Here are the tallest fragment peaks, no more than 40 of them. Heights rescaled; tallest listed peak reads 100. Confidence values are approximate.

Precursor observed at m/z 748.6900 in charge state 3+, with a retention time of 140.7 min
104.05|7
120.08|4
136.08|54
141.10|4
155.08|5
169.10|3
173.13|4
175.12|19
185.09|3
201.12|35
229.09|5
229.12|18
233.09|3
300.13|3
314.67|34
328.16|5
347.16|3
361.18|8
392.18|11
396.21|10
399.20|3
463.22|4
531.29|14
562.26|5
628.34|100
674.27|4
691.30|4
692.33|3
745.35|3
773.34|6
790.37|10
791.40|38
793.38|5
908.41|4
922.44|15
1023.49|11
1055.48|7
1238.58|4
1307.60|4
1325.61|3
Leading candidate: DLYANNVLSGGTTM(ox)YPGIADR
Confidence: fairly high, 90%
Mass error: -2.1 ppm | Observed mass: 2243.048 Da
Matched peaks: Imm-M at 104.05, Imm-Y at 136.08, int PG at 155.08, y1 at 175.12, a2 at 201.12, int NN at 229.09, b2 at 229.12, int ANN at 300.13, y6²⁺ at 314.67, int NNV at 328.16, y3 at 361.18, b3 at 392.18, y7²⁺ at 396.21, int ANNV at 399.20, b4 at 463.22, y5 at 531.29, y10-NH3²⁺ at 562.26, y6 at 628.34, b6 at 691.30, b7-NH3 at 773.34, b7 at 790.37, y7 at 791.40

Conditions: Source organism: Homo sapiens. Recorded for this sample: material: prostate tissue, formalin-fixed paraffin-embedded; method: Super-SILAC spike-in standard, SAX fractionation, Q Exactive; extract: whole cell protein extract, FASP digest. Proteolytic enzyme: trypsin. Fragmentation | HCD.